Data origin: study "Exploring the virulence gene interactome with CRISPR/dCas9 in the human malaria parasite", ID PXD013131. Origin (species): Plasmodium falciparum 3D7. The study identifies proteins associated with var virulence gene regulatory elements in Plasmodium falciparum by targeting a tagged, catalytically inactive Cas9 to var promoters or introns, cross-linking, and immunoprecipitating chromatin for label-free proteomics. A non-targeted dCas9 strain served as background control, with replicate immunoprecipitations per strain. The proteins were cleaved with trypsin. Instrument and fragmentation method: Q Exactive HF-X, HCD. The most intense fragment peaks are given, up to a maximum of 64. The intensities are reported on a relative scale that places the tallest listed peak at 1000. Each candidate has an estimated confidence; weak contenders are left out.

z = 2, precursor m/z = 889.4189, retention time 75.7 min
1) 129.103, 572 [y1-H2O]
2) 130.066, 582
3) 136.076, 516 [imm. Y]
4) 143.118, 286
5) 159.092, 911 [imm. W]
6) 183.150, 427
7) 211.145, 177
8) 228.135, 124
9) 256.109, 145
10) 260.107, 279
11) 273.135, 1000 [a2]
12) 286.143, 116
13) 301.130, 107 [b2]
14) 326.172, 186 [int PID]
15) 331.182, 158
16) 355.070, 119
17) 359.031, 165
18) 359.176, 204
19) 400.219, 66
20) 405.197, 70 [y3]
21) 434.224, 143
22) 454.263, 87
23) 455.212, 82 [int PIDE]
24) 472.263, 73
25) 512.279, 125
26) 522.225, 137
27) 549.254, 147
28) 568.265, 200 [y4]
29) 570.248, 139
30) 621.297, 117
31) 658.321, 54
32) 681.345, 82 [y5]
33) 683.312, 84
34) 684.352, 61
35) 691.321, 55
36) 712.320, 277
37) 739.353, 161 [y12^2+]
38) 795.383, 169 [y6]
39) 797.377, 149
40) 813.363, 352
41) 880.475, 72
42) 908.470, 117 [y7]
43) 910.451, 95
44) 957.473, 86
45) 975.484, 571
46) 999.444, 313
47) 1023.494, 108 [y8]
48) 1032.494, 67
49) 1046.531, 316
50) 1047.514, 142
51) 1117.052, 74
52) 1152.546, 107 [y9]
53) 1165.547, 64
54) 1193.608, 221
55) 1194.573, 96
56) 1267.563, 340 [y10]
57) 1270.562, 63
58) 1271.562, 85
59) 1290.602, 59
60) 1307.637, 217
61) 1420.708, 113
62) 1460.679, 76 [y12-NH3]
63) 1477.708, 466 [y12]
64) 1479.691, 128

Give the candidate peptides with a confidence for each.
NWPIDEDINIYEEK
ID confidence: secure, 99%

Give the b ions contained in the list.
b2.

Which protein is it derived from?
Glycogen synthase kinase 3 (PF3D7_0312400, O77344), residues 3 to 16.

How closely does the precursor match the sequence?
Calculated m/z: 889.4176; error: +1.5 ppm.

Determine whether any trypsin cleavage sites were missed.
No site was missed.